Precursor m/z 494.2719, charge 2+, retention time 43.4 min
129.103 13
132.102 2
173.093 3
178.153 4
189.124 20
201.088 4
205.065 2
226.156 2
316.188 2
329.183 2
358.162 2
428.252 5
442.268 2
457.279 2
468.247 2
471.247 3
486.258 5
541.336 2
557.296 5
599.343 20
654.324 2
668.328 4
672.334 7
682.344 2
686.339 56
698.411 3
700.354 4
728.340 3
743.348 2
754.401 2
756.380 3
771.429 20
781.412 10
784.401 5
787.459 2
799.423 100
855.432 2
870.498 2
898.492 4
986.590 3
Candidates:
#1 AEKVEEIVA [0.99]
Mass error: +0.8 ppm
Explained intensity: 73%
Cleavages seen: 7 of 8
From protein: Ubiquitin conjugation factor E4 B (UBE4B, O95155)
Protein positions: 1208-1216
Taxon: Homo sapiens
Observed mass: 986.529 Da
Stretches of unproven order: A1-E2
Identified fragments: 189.124 is y2+, 787.459 is y7+, 201.088 is b2+, 329.183 is b3+, 428.252 is b4+, 557.296 is b5+, 686.339 is b6+, 799.423 is b7+, 898.492 is b8+, 668.328 is b6-H2O+, 781.412 is b7-H2O+, 173.093 is a2+, 771.429 is a7+, 870.498 is a8+, 358.162 is int VEE, 471.247 is int VEEI, 486.258 is int EKVE

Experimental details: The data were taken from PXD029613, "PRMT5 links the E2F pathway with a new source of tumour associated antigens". Species: Homo sapiens. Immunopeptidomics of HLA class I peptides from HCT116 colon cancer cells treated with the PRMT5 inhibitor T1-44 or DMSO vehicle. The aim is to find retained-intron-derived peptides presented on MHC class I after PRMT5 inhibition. Sample details: strain: HCT116; material: colon cancer cells. Prep note: protease digestion skipped. Mass spectrometer: Orbitrap Fusion Lumos.